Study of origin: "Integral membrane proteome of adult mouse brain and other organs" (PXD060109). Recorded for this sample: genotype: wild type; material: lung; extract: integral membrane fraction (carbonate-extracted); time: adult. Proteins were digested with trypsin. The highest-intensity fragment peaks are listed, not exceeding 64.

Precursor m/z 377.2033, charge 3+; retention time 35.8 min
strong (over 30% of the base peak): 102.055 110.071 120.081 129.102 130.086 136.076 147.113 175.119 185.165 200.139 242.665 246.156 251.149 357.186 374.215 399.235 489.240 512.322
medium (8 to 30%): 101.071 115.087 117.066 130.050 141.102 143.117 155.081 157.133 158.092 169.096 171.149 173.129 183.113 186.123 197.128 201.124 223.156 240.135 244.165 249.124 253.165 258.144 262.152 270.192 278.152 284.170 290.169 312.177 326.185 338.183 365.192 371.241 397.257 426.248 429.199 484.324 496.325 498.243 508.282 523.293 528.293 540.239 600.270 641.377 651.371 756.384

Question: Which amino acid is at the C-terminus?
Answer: Arginine (R)

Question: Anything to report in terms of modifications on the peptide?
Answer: No, none.

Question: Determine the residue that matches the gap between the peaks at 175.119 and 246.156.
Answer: A difference of 71.037 is observed; it matches alanine (A), residue mass 71.037.

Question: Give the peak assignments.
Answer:
ion	m/z
y1	175.119
y2	246.156
y3	374.215
y4	489.240
b2	270.192
b3	399.235
b4	512.322
b6	756.384
y1-NH3	158.092
y3-NH3	357.186
y5-H2O	600.270
b2-NH3	253.165
b5-H2O^2	312.177
a3	371.241
a4	484.324
immonium Q	101.071
immonium E	102.055

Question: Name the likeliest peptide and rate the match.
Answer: LRELEDQAR
Estimated confidence: 0.99
Alternatives: -

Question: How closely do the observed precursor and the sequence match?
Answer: Theory gives m/z 377.2035; the error is then -0.6 ppm.

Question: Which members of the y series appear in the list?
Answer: y1, y2, y3 and y4.